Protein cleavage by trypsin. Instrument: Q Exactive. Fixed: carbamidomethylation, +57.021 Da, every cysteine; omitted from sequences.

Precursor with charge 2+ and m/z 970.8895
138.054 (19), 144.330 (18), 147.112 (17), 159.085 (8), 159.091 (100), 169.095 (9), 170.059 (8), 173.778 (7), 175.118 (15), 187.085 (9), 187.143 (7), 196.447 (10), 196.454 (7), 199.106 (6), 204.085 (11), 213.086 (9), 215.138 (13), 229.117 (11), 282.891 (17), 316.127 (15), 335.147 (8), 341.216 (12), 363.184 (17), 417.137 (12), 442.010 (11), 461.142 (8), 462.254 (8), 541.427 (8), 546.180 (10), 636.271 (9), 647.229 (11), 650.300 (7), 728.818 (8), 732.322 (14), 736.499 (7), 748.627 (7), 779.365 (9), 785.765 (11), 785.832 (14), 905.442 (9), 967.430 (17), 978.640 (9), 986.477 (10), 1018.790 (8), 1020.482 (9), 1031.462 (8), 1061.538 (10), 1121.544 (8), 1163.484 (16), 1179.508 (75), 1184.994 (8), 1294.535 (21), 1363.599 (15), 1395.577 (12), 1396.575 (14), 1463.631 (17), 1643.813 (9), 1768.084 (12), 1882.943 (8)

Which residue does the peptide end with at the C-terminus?
K, that is, lysine.

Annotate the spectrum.
  159.091 imm. W
  1179.508 y10+
  1294.535 y11+
  147.112 y1+
  967.430 y8+
  363.184 y3+
  1396.575 y12+ iso1
  417.137 b3+
  1395.577 y12+
  647.229 b5+
  546.180 b4+
  462.254 y4+

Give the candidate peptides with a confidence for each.
DDWETDPDFENDVSEK
Confidence: confident, 99%
Runners-up: none

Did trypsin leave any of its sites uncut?
There are none.

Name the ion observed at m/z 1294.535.
That peak, m/z 1294.535, is y11+: the last 11 residues (DPDFENDVSEK), charge 1+.

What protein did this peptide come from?
Cortactin (CTTN, A0A671XRS5), residues 31 to 46.